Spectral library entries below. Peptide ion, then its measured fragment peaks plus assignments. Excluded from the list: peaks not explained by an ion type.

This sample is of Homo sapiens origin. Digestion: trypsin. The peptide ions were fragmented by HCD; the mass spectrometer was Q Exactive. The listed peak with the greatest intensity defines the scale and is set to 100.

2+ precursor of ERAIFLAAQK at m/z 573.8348
101.071	33	Q immonium
102.055	39	a1
120.081	20	F immonium
129.102	100	y1-H2O
130.086	43	y1-NH3
147.113	56	y1
257.161	16	y2-H2O
258.144	33	y2-NH3
258.159	42	a2
286.154	74	b2
346.207	14	y3
509.314	14	y9(2+)
565.321	28	precursor-NH3(2+)
617.341	15	b5
713.392	21	b6-NH3
730.424	32	b6
801.459	64	b7
844.502	33	y8-NH3
872.496	74	b8
972.567	18	a9
1000.557	38	b9
ID confidence: almost certain

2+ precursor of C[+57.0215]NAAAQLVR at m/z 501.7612
133.043	39	a1
158.092	4	y1-NH3
175.119	27	y1
186.086	2	int NA
200.103	4	int AQ
213.159	3	int LV
247.085	2	a2
257.070	4	b2-H2O
257.160	3	y2-NH3
258.054	24	b2-NH3
271.139	3	int AAQ
274.187	9	y2
275.080	46	b2
313.186	4	int AQL
318.122	3	a3
328.106	3	b3-H2O
329.091	21	b3-NH3
346.117	33	b3
370.245	4	y3-NH3
384.223	3	int AAQL
387.271	13	y3
400.128	8	b4-NH3
417.154	4	b4
471.164	2	b5-NH3
492.753	6	precursor-H2O(2+)
493.248	4	precursor-NH3(2+)
498.303	5	y4-NH3
515.329	30	y4
569.339	4	y5-NH3
586.365	95	y5
640.377	3	y6-NH3
657.402	88	y6
711.415	3	y7-NH3
728.439	100	y7
825.456	10	y8-NH3
842.482	28	y8
ID confidence: almost certain